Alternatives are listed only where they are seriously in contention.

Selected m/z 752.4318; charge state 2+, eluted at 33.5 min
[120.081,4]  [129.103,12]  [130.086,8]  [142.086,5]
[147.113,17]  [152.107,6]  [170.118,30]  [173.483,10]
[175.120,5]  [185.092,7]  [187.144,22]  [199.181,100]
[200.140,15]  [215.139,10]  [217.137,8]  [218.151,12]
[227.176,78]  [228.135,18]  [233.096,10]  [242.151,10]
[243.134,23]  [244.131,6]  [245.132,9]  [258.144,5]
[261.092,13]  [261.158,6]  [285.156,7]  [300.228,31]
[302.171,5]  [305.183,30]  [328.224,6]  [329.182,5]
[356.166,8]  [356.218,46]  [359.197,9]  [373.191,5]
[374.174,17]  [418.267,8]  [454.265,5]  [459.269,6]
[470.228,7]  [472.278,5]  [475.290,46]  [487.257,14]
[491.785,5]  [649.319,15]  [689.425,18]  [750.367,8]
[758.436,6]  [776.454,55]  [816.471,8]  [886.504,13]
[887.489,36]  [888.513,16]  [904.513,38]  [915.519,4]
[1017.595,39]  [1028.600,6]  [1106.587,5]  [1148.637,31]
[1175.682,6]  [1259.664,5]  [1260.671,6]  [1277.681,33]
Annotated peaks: 129.10 y1-H2O; 130.09 y1-NH3; 147.11 y1; 199.18 a2; 200.14 y2-H2O; 215.14 LE-CO internal; 217.14 ML-CO internal; 218.15 y2; 227.18 b2; 233.10 EM-CO internal; 242.15 LQ internal; 243.13 LE internal; 245.13 ML internal; 258.14 GLS internal; 261.09 EM internal; 302.17 SK[hydroxyisobutyryl] internal; 305.18 y3; 328.22 a3; 329.18 LQS internal; 356.17 LEM-H2O internal; 356.22 b3; 373.19 MLQ internal; 374.17 LEM internal; 418.27 y4; 472.28 SK[hydroxyisobutyryl]GL internal; 475.29 y5; 487.26 b4; 689.43 y6; 758.44 y7-H2O; 776.45 y7; 886.50 y8-H2O; 887.49 y8-NH3; 904.51 y8; 1017.60 y9; 1148.64 y10; 1259.66 y11-H2O; 1260.67 y11-H2O iso1; 1277.68 y11
Peptide candidates:
#1 LLEMLQSK[hydroxyisobutyryl]GLSAK	probable, 90%
Precursor mass error: +7.5 ppm
Matched intensity: 76%
Cleavages seen: 11 of 12
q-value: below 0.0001
From protein: ELKS/Rab6-interacting/CAST family member 1 (Erc1, Q99MI1)

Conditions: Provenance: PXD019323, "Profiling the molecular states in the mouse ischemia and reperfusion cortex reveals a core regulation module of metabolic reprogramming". The sample material stems from Mus musculus. Brain tissue lysed in 8 M urea, reduced, alkylated, trypsin digested; lactylpeptides enriched with pan anti-lactyllysine antibody beads; nanoLC (EASY-nLC 1000, 15 cm C18) on Q Exactive Plus, DDA top 12. Digested with trypsin. Data were collected with HCD fragmentation on Q Exactive Plus.